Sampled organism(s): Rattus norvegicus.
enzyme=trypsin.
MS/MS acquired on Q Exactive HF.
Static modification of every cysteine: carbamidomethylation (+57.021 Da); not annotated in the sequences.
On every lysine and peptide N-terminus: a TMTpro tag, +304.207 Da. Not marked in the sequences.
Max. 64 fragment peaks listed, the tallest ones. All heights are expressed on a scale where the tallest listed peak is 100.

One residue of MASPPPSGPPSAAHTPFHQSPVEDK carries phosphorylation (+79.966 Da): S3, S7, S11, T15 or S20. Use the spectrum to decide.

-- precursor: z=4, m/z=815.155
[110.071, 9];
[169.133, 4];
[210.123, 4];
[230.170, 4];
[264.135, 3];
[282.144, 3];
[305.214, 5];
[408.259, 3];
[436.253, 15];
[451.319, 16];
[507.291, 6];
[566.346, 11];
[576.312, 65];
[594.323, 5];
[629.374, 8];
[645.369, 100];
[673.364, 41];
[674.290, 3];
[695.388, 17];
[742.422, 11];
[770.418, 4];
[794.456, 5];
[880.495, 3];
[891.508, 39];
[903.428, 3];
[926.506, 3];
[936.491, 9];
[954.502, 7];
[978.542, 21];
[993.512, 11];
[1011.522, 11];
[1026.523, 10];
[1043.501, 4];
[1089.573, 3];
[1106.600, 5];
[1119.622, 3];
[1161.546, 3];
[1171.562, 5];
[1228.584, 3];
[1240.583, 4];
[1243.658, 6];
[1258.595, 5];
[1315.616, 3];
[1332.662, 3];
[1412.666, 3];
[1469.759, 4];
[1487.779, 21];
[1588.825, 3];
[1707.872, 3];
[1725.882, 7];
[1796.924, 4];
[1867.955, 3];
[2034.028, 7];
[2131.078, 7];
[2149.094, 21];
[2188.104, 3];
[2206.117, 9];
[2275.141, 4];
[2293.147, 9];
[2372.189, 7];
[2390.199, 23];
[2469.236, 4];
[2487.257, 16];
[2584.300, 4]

y19 at 2293.147, y20 at 2390.199 and y21 at 2487.257 can be explained by S3 but not by S7. S3, not S11, is consistent with y17 at 2149.094, y20 at 2390.199 and y21 at 2487.257. y17 at 2149.094, y20 at 2390.199 and y21 at 2487.257 can be matched with the modification on S3, but not with it on T15. The site is S3, that is, MAS(ph)PPPSGPPSAAHTPFHQSPVEDK.

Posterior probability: 0.99
Interpreted peaks: 110.07 [Imm-H], 264.14 [int PPS-18], 282.14 [int PPS], 305.21 [cleaved tag], 408.26 [a1], 436.25 [b1], 451.32 [y1], 507.29 [b2], 566.35 [y2], 576.31 [b3-98], 673.36 [b4-98], 674.29 [b3], 695.39 [y3], 770.42 [b5-98], 794.46 [y4], 891.51 [y5], 954.50 [b7-98], 978.54 [y6], 1011.52 [b8-98], 1026.52 [y16^2], 1089.57 [y7-17], 1106.60 [y7], 1243.66 [y8], 1469.76 [y10-18], 1487.78 [y10], 1588.83 [y11], 1707.87 [y12-18], 1725.88 [y12], 1796.92 [y13], 1867.96 [y14], 2034.03 [y16-18], 2131.08 [y17-18], 2149.09 [y17], 2188.10 [y18-18], 2206.12 [y18], 2275.14 [y19-18], 2293.15 [y19], 2372.19 [y20-18], 2390.20 [y20], 2469.24 [y21-18], 2487.26 [y21], 2584.30 [y22]